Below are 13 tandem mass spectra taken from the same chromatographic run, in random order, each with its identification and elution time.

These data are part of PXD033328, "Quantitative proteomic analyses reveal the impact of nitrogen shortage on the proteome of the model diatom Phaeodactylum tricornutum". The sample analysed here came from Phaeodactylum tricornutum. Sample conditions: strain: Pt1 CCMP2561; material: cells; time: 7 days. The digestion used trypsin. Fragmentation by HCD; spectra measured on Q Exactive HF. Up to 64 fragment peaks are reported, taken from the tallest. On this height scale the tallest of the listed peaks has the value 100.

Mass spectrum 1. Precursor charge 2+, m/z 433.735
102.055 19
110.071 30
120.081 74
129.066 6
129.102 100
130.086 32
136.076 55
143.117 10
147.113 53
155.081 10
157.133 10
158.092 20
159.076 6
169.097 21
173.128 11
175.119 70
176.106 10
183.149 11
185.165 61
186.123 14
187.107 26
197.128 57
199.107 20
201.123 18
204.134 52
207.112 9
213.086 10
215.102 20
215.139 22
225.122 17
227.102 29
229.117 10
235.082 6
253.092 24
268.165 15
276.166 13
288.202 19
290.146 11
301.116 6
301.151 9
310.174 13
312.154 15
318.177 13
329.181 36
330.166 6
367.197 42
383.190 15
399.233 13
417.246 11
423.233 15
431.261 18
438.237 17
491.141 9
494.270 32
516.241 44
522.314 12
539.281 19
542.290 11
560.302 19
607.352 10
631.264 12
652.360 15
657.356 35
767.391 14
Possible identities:
* VDLTAYGK (very high)
Labelled peaks: 129.102: y1-H2O, 136.076: Imm-Y, 147.113: y1, 204.134: y2, 367.197: y3, 130.086: y1-NH3, 187.107: a2, 215.102: b2, 539.281: y5, 438.237: y4, 652.360: y6, 312.154: internal DLT-H2O, 767.391: y7, 186.123: y2-H2O, 310.174: b3-H2O, 318.177: y6-NH3++, 330.166: internal DLT
RT (min): 27.1

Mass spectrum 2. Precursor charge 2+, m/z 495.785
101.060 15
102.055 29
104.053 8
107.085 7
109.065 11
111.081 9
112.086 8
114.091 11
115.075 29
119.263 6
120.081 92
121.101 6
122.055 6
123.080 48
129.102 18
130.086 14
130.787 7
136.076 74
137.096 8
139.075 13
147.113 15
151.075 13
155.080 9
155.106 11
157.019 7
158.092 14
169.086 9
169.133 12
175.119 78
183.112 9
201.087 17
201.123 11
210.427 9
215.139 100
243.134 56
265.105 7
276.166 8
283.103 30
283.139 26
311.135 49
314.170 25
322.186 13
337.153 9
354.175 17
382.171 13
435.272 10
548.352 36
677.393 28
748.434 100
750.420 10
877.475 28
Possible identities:
* LEAELLFR (very high)
Labelled peaks: 215.139: a2, 748.434: y6, 120.081: Imm-F, 175.119: y1, 243.134: b2, 548.352: y4, 102.055: Imm-E, 677.393: y5, 877.475: y7, 314.170: b3, 201.087: internal EA, 158.092: y1-NH3, 322.186: y2, 435.272: y3, 112.086: Imm-R-NH3
RT (min): 71.1

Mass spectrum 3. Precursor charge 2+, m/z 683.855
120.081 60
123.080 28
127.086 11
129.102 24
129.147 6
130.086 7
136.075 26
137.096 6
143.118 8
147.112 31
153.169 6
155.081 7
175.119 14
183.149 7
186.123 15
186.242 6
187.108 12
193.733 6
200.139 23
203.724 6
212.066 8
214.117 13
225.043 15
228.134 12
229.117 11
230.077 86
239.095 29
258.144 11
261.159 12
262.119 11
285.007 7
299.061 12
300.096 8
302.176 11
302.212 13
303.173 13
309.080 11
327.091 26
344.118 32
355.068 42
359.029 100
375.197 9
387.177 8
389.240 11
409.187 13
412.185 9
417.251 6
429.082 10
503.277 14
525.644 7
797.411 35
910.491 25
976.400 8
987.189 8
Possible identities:
* DNNILFFNLEK (very high)
Labelled peaks: 230.077: b2, 120.081: Imm-F, 797.411: y6, 344.118: b3, 147.112: y1, 327.091: b3-NH3, 910.491: y7, 129.102: y1-H2O, 503.277: y4, 409.187: internal FFN, 258.144: y2-H2O, 389.240: y3, 212.066: b2-H2O, 130.086: y1-NH3
RT (min): 96.4

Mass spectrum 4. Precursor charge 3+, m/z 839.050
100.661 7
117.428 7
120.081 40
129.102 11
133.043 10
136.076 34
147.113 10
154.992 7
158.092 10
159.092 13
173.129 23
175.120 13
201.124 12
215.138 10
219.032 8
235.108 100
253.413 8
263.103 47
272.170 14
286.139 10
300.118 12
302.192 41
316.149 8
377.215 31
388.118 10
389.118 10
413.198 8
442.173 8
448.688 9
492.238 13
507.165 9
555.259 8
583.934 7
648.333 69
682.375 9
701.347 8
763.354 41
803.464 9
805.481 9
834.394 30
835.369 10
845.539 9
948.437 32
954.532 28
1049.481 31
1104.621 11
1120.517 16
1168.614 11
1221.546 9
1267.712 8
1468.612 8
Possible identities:
* DFIGDWTLVC(+57.02)STATNADGVDTTR (very high)
Labelled peaks: 235.108: a2, 648.333: y6, 263.103: b2, 763.354: y7, 120.081: Imm-F, 948.437: b8, 377.215: y3, 1049.481: y10, 834.394: y8, 1120.517: y11, 159.092: Imm-W, 492.238: y4, 175.120: y1, 158.092: y1-NH3, 286.139: internal IGD, 133.043: Imm-C(cam), 215.138: internal TL, 835.369: b7, 1468.612: y14, 316.149: internal VDT
RT (min): 102.7

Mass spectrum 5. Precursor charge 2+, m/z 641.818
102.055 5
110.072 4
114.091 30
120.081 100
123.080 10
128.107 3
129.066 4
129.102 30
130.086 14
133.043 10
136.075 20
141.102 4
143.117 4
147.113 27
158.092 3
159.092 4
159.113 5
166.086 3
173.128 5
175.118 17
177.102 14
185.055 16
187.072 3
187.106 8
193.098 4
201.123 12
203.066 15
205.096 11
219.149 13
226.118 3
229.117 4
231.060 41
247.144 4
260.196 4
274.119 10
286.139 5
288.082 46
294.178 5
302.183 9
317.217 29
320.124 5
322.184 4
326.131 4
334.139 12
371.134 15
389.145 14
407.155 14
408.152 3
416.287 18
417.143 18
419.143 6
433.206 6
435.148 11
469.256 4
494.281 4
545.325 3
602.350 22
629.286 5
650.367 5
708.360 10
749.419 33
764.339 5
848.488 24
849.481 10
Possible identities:
* DDGFVFGEVGLK (very high)
Labelled peaks: 120.081: Imm-F, 288.082: b3, 231.060: b2, 749.419: y7, 129.102: y1-H2O, 317.217: y3, 147.113: y1, 848.488: y8, 602.350: y6, 417.143: b4-H2O, 416.287: y4, 203.066: a2, 177.102: internal GF-CO, 407.155: a4, 130.086: y1-NH3, 219.149: internal FV-CO, 334.139: internal FGE, 201.123: internal EV-CO, 205.096: internal GF, 435.148: b4, 433.206: internal VFGE, 102.055: Imm-E, 286.139: internal GEV, 320.124: internal DGF, 260.196: y2, 229.117: internal EV, 247.144: internal FV, 545.325: y5, 187.072: internal GE
RT (min): 84.1

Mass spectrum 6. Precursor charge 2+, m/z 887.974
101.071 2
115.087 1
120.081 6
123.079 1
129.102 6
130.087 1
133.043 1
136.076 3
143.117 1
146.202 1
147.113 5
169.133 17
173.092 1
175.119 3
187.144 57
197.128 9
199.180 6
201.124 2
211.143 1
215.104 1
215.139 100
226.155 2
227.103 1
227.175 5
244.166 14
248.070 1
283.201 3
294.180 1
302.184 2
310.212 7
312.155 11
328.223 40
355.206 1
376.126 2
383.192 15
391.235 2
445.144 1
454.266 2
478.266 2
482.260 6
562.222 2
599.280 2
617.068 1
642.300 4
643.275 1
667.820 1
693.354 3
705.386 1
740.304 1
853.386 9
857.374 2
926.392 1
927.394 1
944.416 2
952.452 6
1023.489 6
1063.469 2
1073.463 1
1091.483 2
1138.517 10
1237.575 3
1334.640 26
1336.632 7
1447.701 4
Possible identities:
* TIILPVDAVC(+57.02)SQSFPK (very high)
Labelled peaks: 215.139: b2, 187.144: a2, 328.223: b3, 1334.640: y12, 383.192: internal PVDA, 244.166: y2, 312.155: internal PVD, 1138.517: y10, 853.386: y7, 197.128: b2-H2O, 310.212: b3-H2O, 120.081: Imm-F, 482.260: internal PVDAV, 199.180: internal II-CO, 952.452: y8, 129.102: y1-H2O, 1023.489: y9, 147.113: y1, 227.175: internal II, 693.354: y6, 1237.575: y11, 391.235: y3, 376.126: internal C(+57.02)SQ, 226.155: y2-H2O, 478.266: y4, 101.071: Imm-Q, 215.104: internal VD, 211.143: internal LP, 133.043: Imm-C(cam), 248.070: internal C(+57.02)S, 130.087: y1-NH3, 667.820: y12++
RT (min): 85.6

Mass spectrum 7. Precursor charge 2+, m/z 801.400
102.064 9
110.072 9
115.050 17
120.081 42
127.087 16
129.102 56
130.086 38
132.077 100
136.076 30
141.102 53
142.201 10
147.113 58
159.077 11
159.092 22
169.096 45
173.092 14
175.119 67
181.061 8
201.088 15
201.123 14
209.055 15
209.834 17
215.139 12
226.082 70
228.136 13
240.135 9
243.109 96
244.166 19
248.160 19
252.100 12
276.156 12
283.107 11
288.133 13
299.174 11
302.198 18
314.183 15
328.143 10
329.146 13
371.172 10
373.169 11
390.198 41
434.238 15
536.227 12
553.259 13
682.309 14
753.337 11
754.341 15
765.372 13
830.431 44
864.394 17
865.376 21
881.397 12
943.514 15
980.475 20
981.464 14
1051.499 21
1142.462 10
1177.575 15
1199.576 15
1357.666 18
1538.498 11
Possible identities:
* APAGQANQVTTEWTK (very high)
Labelled peaks: 147.113: y1, 129.102: y1-H2O, 141.102: a2, 169.096: b2, 130.086: y1-NH3, 159.092: Imm-W, 248.160: y2, 1177.575: y10, 434.238: y3, 765.372: y6, 240.135: b3
RT (min): 31.7

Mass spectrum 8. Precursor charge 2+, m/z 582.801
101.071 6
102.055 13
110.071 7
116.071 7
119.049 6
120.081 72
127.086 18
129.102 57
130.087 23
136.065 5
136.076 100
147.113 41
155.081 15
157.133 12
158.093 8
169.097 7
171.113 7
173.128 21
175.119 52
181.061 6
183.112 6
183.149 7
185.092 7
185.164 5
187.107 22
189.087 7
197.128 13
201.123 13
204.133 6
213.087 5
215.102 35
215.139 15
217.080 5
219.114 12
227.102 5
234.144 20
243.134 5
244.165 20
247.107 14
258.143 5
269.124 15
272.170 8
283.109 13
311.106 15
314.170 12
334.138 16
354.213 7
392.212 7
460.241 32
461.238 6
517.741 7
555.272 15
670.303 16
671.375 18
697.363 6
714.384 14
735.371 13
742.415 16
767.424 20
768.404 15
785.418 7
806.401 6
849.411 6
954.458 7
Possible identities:
* LPGNIDYSGTK (very high)
Labelled peaks: 136.076: Imm-Y, 129.102: y1-H2O, 147.113: y1, 130.087: y1-NH3, 670.303: y6, 269.124: internal PGN, 555.272: y5, 392.212: y4, 954.458: y9, 183.149: a2, 517.741: y10-NH3++
RT (min): 27.7

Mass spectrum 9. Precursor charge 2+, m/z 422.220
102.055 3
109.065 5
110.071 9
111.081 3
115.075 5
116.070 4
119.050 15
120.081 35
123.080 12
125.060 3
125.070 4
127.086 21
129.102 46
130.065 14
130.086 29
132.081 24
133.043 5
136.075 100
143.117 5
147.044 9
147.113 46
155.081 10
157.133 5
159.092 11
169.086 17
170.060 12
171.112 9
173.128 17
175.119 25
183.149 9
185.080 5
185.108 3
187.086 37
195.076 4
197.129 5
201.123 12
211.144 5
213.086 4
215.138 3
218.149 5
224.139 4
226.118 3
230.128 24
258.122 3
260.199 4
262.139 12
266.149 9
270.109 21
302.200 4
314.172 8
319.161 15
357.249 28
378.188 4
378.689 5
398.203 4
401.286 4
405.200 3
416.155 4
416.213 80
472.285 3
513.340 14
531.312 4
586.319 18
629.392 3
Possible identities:
* AWGLPGDK (very high)
Labelled peaks: 416.213: y4, 147.113: y1, 129.102: y1-H2O, 130.086: y1-NH3, 230.128: a2, 270.109: internal PGD, 586.319: y6, 319.161: y3, 262.139: y2, 159.092: Imm-W, 398.203: y4-H2O, 378.188: y7-NH3++, 258.122: b2
RT (min): 39.9

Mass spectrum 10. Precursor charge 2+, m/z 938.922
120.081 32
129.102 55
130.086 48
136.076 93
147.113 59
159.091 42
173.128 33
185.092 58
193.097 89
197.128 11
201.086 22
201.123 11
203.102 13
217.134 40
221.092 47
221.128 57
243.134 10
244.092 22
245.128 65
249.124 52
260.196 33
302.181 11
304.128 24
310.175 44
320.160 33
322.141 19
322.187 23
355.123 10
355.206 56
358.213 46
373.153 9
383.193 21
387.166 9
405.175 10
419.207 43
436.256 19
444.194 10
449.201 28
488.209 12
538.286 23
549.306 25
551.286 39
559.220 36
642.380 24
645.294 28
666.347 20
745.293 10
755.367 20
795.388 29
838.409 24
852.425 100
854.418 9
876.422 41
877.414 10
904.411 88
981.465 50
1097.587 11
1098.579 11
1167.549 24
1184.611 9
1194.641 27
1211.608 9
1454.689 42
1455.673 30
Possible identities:
* GYTTTDAWWEQDIYK (very high)
Labelled peaks: 136.076: Imm-Y, 193.097: a2, 147.113: y1, 129.102: y1-H2O, 981.465: y7, 130.086: y1-NH3, 221.092: b2, 310.175: y2, 159.091: Imm-W, 795.388: y6, 1167.549: y8, 304.128: b3-H2O, 538.286: y4, 666.347: y5, 322.141: b3, 405.175: b4-H2O, 373.153: internal DAW
RT (min): 84.4

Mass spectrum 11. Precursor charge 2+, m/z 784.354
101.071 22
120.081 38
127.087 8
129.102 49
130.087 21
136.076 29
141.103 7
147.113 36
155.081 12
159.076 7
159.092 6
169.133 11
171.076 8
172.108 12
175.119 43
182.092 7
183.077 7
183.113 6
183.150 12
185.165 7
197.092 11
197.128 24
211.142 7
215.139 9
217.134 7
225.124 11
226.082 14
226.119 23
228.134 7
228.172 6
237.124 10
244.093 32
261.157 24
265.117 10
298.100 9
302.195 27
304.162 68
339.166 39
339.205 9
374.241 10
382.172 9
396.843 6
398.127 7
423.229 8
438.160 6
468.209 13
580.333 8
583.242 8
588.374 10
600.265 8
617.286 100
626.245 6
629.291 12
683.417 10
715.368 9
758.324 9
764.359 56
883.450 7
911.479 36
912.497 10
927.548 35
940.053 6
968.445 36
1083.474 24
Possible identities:
* QLNEDGFFPTDER (very high)
Labelled peaks: 617.286: y5, 304.162: y2, 764.359: y6, 175.119: y1, 339.166: b3-NH3, 120.081: Imm-F, 968.445: y8, 244.093: internal NE, 1083.474: y9, 101.071: a1, 226.082: internal NE-H2O, 468.209: b4-NH3, 225.124: b2-NH3, 600.265: b5, 583.242: b5-NH3, 228.134: internal LN
RT (min): 81.4

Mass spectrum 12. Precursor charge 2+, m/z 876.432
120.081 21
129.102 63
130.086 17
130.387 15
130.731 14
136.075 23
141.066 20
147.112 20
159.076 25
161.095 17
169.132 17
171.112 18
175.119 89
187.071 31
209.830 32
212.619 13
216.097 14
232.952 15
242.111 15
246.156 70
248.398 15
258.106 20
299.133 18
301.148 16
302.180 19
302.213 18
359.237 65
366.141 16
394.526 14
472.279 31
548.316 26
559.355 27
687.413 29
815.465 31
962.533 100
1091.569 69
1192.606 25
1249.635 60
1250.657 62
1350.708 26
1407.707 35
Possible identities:
* ADASGTGTEFQQTVIAR (very high)
Labelled peaks: 962.533: y8, 175.119: y1, 246.156: y2, 1091.569: y9, 359.237: y3, 1249.635: y11, 1407.707: y13, 815.465: y7, 187.071: b2, 687.413: y6, 559.355: y5, 1350.708: y12, 159.076: a2, 1192.606: y10, 120.081: Imm-F, 258.106: b3, 216.097: internal ASG
RT (min): 40.3

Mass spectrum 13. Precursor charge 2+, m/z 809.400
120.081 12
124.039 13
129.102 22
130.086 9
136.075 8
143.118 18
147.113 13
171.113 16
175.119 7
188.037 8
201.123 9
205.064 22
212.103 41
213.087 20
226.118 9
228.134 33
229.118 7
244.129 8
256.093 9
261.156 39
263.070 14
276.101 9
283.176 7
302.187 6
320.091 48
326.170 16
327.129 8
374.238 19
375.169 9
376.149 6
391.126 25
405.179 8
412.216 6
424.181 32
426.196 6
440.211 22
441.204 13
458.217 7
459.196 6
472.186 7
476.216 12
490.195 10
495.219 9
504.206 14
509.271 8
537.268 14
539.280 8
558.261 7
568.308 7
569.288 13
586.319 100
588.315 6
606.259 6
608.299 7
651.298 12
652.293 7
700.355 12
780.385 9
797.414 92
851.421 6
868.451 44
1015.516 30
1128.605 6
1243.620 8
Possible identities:
* VAGM(+15.99)DLFAPNPDINK (very high)
Labelled peaks: 586.319: y5, 797.414: y7, 320.091: internal GM(+15.99)D, 868.451: y8, 212.103: internal PN, 261.156: y2, 228.134: b3, 424.181: internal PNPD, 1015.516: y9, 391.126: internal AGM(+15.99)D, 129.102: y1-H2O, 440.211: internal NPDI, 205.064: internal GM(+15.99), 213.087: internal PD, 374.238: y3, 143.118: a2, 326.170: internal PDI, 171.113: b2, 537.268: internal PNPDI, 263.070: internal M(+15.99)D, 147.113: y1, 569.288: y5-NH3, 700.355: y6, 120.081: Imm-F, 490.195: b5, 780.385: y7-NH3, 201.123: internal DL-CO, 276.101: internal AGM(+15.99), 375.169: b4, 130.086: y1-NH3, 244.129: y2-NH3, 1243.620: y11, 539.280: b6-CH4SO, 327.129: internal NPD, 472.186: b5-H2O, 568.308: y5-H2O, 229.118: internal DL, 1128.605: y10, 426.196: b5-CH4SO, 851.421: y8-NH3
RT (min): 55.3